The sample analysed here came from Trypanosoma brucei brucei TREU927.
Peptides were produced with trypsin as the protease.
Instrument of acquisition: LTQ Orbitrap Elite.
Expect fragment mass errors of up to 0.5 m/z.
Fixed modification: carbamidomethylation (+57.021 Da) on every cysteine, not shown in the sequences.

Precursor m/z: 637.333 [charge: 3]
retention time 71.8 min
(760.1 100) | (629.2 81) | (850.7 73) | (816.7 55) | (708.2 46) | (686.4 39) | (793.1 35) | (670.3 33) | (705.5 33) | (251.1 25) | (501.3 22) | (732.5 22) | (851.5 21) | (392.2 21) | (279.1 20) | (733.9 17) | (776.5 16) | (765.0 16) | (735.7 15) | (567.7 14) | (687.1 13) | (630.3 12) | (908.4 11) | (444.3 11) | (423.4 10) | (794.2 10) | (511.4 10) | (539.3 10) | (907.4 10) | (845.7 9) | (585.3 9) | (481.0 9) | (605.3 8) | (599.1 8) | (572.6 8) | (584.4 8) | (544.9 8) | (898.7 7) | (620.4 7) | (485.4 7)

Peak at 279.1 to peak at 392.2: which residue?
The match is leucine or isoleucine (L/I): gap 113.1, residue mass 113.1.

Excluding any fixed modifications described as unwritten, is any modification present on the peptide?
No, there is none to report.

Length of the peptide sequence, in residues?
A total of 17 residues.

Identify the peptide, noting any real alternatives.
DYLFDPNRIFGAGGLVR
Probability: 0.99

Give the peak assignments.
444.3  y4
501.3  y5
776.5  y8
686.4  y13^2
760.1  y14^2
816.7  y15^2
544.9  y15^3
599.1  y16^3
279.1  b2
392.2  b3
539.3  b4
511.4  b8^2
567.7  b9^2
705.5  b12^2
733.9  b13^2
251.1  a2 or y5^2
629.2  y12^2 or y7

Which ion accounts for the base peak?
At m/z 760.1: y14^2, corresponding to the last 14 residues (FDPNRIFGAGGLVR), charge 2+.